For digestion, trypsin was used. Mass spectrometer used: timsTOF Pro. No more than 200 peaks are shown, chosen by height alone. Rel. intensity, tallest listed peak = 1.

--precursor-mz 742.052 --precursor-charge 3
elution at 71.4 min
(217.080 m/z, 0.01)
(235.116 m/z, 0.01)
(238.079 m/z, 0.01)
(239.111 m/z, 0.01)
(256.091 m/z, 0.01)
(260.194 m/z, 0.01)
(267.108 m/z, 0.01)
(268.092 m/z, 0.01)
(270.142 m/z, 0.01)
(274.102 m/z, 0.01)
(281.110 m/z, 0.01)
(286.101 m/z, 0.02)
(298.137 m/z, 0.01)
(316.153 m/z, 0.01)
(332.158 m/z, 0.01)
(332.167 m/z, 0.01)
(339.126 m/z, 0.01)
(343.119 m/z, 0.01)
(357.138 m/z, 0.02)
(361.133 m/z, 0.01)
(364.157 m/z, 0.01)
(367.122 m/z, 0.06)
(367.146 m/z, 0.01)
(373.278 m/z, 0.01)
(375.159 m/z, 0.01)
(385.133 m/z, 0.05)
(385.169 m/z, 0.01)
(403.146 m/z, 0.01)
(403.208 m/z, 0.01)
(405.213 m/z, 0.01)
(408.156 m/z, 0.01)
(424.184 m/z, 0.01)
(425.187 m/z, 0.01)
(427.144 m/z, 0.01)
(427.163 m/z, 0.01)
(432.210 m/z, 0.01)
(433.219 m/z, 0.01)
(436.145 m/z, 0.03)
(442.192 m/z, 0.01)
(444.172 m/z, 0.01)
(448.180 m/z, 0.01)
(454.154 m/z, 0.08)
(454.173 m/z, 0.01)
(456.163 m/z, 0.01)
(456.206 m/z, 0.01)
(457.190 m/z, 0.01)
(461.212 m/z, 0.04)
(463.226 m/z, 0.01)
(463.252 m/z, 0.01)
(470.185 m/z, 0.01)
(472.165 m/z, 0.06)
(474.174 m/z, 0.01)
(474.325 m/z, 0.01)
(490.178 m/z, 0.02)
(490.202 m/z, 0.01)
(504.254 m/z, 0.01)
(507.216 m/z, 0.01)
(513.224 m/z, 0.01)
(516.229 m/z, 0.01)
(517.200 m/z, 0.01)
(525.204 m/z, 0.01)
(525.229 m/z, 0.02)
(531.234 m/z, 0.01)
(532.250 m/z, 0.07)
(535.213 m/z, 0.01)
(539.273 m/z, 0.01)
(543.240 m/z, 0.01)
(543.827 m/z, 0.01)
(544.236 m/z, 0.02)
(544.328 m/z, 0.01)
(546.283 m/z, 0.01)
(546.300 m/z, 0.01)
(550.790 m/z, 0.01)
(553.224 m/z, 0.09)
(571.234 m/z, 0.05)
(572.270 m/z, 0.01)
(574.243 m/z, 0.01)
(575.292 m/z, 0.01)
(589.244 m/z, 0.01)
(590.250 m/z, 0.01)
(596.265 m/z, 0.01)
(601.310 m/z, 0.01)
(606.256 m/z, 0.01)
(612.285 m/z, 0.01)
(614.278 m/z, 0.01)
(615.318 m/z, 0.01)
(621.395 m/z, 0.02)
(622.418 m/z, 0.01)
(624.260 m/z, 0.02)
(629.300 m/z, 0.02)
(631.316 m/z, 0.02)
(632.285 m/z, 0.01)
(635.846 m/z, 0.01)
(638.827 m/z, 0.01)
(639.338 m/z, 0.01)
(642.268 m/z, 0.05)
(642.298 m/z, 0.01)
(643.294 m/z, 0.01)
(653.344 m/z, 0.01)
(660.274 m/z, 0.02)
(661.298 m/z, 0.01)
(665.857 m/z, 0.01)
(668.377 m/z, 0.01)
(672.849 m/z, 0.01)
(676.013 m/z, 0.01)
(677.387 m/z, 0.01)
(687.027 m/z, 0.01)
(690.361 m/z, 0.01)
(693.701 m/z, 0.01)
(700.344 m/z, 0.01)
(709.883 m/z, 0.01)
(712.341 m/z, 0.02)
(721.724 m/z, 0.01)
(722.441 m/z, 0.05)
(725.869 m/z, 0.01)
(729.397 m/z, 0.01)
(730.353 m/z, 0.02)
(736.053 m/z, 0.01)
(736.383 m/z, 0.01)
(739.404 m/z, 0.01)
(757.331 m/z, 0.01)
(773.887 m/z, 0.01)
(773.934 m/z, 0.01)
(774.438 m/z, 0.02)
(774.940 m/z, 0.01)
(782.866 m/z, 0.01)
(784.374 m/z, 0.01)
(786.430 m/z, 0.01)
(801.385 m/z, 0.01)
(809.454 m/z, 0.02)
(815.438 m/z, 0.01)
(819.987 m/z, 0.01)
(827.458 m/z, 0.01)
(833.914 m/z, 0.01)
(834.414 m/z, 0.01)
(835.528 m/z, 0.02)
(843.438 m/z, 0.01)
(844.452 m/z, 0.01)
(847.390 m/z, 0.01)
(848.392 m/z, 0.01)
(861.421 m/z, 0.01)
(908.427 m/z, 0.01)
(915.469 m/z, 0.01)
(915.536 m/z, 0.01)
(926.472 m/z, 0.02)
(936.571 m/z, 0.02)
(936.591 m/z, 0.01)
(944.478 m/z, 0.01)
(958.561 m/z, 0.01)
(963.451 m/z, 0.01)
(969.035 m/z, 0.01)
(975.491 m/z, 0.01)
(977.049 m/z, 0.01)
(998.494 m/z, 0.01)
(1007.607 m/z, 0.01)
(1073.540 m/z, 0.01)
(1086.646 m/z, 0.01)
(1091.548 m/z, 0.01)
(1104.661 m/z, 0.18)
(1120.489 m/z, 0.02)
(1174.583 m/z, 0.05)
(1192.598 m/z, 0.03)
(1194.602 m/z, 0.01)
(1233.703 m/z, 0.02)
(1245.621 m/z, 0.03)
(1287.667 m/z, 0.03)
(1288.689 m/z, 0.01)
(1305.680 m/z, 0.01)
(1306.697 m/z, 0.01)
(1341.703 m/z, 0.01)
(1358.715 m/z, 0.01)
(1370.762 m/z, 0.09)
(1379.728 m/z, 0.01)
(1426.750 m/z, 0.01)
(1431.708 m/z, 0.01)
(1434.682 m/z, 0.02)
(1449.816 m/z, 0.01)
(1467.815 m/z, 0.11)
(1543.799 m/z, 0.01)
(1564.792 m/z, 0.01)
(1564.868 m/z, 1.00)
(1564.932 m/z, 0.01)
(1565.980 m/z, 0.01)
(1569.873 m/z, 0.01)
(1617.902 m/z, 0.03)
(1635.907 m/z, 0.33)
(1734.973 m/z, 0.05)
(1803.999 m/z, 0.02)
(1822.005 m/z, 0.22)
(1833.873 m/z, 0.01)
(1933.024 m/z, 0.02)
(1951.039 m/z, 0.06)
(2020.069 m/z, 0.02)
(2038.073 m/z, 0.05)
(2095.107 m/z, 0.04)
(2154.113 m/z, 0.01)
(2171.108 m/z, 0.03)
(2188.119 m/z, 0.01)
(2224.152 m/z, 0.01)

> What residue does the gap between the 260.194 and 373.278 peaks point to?
Peak-to-peak difference 113.084; matches leucine or isoleucine (L/I), residue mass 113.084.

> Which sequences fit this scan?
EGSESVAPPHEPATLTFTILK [firm]

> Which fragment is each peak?
y2: 260.19
y3: 373.28
y4: 474.33
y5: 621.40
y6: 722.44
y7: 835.53
y8: 936.57
y9: 1007.61
y10: 1104.66
y11: 1233.70
y12: 1370.76
y13: 1467.82
y14: 1564.87
y15: 1635.91
y16: 1734.97
y17: 1822.01
y18: 1951.04
y19: 2038.07
y20: 2095.11
b3: 274.10
b4: 403.15
b5: 490.18
b6: 589.24
b7: 660.27
b8: 757.33
b11: 1120.49
y10-H2O: 1086.65
y10-H2O^2: 543.83
y13-H2O: 1449.82
y14-H2O^2: 773.93
y15-H2O: 1617.90
y15-H2O^2: 809.45
y17-H2O: 1804.00
y18-H2O: 1933.02
y19-H2O: 2020.07
b3-H2O: 256.09
b4-H2O: 385.13
b5-H2O: 472.17
b6-H2O: 571.23
b7-H2O: 642.27
b18-H2O: 1833.87
a7: 632.29
precursor-H2O^3: 736.05
precursor-NH3^3: 736.38
precursor: 2224.15
SE internal: 217.08
PH internal: 235.12
HE-CO internal: 239.11
HE internal: 267.11
PAT internal: 270.14
EPA internal: 298.14
GSES internal: 361.13
PHE internal: 364.16
APPH internal: 403.21
PPHE internal: 461.21
TLTF internal: 463.25
PHEPA internal: 532.25
PPHEPA internal: 629.30
y10-H2O^2 isotope: 544.33
b6 isotope: 590.25
y14-H2O^2 isotope: 774.44
y14-H2O^2 2nd isotope: 774.94

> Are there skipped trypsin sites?
None were missed.

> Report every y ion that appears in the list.
y2, y3, y4, y5, y6, y7, y8, y9, y10, y11, y12, y13, y14, y15, y16, y17, y18, y19 and y20.

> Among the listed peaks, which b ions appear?
b3, b4, b5, b6, b7, b8 and b11.

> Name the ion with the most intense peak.
m/z 1564.868, ion y14, the last 14 residues (PPHEPATLTFTILK), charge 1+.